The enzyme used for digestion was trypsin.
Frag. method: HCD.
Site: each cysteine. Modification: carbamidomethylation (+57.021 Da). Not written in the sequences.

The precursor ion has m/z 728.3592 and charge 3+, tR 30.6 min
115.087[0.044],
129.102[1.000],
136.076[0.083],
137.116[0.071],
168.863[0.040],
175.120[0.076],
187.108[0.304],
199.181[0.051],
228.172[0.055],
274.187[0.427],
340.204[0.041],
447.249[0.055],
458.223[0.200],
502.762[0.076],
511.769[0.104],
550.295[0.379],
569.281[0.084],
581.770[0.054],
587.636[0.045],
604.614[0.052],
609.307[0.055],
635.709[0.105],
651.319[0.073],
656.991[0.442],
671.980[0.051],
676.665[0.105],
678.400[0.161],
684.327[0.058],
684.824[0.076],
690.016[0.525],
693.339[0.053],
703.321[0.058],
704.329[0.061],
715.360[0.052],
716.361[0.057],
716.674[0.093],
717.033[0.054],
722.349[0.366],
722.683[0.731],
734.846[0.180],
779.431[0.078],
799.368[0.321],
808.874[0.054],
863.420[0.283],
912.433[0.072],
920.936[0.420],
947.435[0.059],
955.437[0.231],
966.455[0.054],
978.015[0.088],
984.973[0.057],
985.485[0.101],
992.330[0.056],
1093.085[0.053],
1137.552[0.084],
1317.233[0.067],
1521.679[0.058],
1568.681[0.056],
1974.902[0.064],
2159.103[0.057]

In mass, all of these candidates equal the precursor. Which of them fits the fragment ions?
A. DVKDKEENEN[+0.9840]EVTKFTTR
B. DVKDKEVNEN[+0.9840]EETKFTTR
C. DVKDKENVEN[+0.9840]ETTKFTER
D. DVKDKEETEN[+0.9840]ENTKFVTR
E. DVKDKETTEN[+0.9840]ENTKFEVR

Choice E (DVKDKETTEN[+0.9840]ENTKFEVR). Ion types: b and y; matched: 8 for A, 8 for B, 8 for C, 8 for D and 18 for E.

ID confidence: 85%
Explained peaks:
ion	m/z
y1	175.12
a2	187.11
internal VK	228.17
y2	274.19
y7^2	447.25
b4	458.22
y8-H2O^2	502.76
y8^2	511.77
y4	550.30
y9^2	569.28
y16^3	656.99
y5	678.40
y11^2	684.33
y11^2+i	684.82
y17^3	690.02
b6	715.36
p-H2O^3	722.35
p-NH3^3	722.68
y12^2	734.85
y6	779.43
y13^2	799.37
b14-NH3^2	808.87
y14^2	863.42
y15-NH3^2	912.43
y15^2	920.94
b16^2	955.44
y16^2	984.97
y9	1137.55